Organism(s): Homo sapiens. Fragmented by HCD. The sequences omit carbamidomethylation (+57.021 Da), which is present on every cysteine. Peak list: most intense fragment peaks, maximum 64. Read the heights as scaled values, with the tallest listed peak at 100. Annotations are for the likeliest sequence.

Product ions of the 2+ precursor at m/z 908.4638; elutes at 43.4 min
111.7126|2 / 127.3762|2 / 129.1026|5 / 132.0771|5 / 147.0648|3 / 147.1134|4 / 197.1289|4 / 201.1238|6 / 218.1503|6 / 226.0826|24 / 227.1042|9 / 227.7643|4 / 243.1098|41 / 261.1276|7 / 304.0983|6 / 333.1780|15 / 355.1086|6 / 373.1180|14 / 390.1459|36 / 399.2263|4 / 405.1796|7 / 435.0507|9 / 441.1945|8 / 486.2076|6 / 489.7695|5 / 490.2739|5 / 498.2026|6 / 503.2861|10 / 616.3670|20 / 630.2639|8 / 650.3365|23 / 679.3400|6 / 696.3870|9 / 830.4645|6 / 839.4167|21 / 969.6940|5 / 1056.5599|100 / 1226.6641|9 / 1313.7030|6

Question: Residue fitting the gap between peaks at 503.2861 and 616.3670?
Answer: The residue mass of leucine or isoleucine (L/I) is 113.0841, which matches the gap of 113.0809.

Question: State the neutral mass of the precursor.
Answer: 1814.913 Da, i.e. (m/z − 1.00728) × 2.

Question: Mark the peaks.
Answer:
m/z 129.1026: y1-H2O
m/z 147.1134: y1
m/z 201.1238: y2-NH3
m/z 218.1503: y2
m/z 226.0826: b2-NH3
m/z 227.1042: internal PE
m/z 243.1098: b2
m/z 261.1276: internal M(ox)L
m/z 333.1780: y3
m/z 373.1180: b3-NH3
m/z 390.1459: b3
m/z 399.2263: internal DLGI
m/z 405.1796: internal M(ox)LSG
m/z 486.2076: b4-NH3
m/z 503.2861: y5
m/z 616.3670: y6
m/z 830.4645: y8
m/z 839.4167: b8-H2O
m/z 1056.5599: y10
m/z 1226.6641: y12
m/z 1313.7030: y13

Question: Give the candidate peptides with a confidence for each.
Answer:
1. NQM(ox)LSGIPEVDLGIDAK (0.99)

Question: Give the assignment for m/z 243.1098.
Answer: m/z 243.1098 is labelled b2, which refers to the first 2 residues (NQ), charge 1+.

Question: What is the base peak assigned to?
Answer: The signal at m/z 1056.5599 is annotated y10: the last 10 residues (PEVDLGIDAK), charge 1+.

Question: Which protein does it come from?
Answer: Splicing factor C9orf78 (C9orf78, Q9NZ63), residues 167 to 183.

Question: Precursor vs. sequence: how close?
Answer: Calculation gives m/z 908.4615, hence an error of +2.5 ppm.